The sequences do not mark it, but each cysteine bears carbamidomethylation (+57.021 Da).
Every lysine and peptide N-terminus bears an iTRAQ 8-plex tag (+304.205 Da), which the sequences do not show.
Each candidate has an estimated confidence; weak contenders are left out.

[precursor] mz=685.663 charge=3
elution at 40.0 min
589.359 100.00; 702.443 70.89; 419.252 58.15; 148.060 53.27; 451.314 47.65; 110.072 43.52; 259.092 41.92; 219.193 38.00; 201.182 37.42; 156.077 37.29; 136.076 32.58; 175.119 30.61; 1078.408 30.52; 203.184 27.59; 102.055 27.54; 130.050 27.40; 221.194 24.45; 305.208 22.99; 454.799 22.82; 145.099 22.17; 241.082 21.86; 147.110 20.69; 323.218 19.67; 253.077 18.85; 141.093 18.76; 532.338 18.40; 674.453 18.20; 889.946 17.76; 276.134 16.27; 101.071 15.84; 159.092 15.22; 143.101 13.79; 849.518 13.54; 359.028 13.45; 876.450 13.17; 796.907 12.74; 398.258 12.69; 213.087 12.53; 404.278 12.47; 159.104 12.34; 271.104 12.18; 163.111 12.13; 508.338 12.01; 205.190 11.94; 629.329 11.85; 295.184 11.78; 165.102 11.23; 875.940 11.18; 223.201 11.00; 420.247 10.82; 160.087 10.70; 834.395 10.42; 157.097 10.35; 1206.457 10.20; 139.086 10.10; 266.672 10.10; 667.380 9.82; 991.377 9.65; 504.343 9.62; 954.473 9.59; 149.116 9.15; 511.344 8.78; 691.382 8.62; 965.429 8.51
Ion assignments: 148.060 y1 | 991.377 y8 | 1078.408 y9 | 1206.457 y10 | 419.252 b1 | 532.338 b2 | 589.359 b3 | 702.443 b4 | 849.518 b5 | 796.907 b11(2+) | 889.946 b13(2+) | 954.473 b14(2+) | 130.050 y1-18 | 259.092 y2-18 | 504.343 a2 | 674.453 a4 | 101.071 imm(Q) | 102.055 imm(E)
Match: NLGLFQSCRPDGEEE
Match confidence: secure
Elemental formula: C79[13C]7H135N24[15N]O31S | Monoisotopic mass: 2053.9682 Da | Backbone bonds with an ion: 10 of 14 | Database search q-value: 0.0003 | Organism: Penaeus vannamei | Order taken from the database: C8-D11, G12-E13

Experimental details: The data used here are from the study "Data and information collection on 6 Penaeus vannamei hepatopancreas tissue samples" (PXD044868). Derived from Penaeus vannamei. The enzyme used for digestion was trypsin. The peptides were measured on Q Exactive HF.